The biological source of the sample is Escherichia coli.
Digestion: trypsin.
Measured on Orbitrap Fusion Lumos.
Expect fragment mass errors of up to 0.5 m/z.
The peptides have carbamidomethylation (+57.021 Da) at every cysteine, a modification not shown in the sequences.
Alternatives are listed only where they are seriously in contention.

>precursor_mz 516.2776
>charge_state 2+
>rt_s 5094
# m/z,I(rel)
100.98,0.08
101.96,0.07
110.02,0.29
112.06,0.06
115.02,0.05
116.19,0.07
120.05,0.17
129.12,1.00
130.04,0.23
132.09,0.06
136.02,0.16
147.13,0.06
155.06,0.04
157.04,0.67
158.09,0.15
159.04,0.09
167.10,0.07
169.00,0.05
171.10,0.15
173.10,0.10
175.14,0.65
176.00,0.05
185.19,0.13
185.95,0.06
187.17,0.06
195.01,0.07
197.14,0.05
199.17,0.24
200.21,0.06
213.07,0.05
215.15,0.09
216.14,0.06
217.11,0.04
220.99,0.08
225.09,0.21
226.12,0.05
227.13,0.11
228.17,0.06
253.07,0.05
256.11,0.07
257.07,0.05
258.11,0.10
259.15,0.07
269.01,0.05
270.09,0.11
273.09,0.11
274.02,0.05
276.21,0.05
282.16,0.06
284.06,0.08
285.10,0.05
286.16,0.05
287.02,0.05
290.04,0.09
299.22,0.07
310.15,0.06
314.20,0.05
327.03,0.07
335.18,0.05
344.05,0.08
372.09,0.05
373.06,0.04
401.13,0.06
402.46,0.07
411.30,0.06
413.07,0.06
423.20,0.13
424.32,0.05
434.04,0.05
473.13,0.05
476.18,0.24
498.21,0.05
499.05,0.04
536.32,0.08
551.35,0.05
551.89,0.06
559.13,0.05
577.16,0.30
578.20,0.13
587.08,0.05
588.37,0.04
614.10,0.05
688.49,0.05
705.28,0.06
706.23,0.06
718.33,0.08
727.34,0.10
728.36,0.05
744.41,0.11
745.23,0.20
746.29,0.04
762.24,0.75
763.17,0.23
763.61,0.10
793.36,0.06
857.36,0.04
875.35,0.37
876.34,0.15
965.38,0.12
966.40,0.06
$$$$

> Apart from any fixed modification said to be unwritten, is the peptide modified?
Yes: carbamylation on the N-terminus.

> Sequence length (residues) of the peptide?
9 residues.

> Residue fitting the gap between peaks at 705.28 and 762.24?
A residue mass of 57.02, that of glycine (G), matches the observed gap of 56.96.

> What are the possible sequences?
[+43.0058]-LLGQTSVDR, 85%; something unlisted, 15%

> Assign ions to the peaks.
129.12 (a1); 157.04 (b1); 175.14 (y1); 270.09 (b2); 273.09 (y2-NH3); 290.04 (y2); 299.22 (a3); 327.03 (b3); 372.09 (y3-NH3); 476.18 (y4); 577.16 (y5); 578.20 (y5 isotope); 705.28 (y6); 745.23 (y7-NH3); 746.29 (y7-NH3 isotope); 762.24 (y7); 763.17 (y7 isotope); 875.35 (y8); 876.34 (y8 isotope)

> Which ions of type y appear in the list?
y1, y2, y4, y5, y6, y7 and y8.

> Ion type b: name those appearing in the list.
b1, b2 and b3.

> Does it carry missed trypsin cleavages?
Zero missed sites.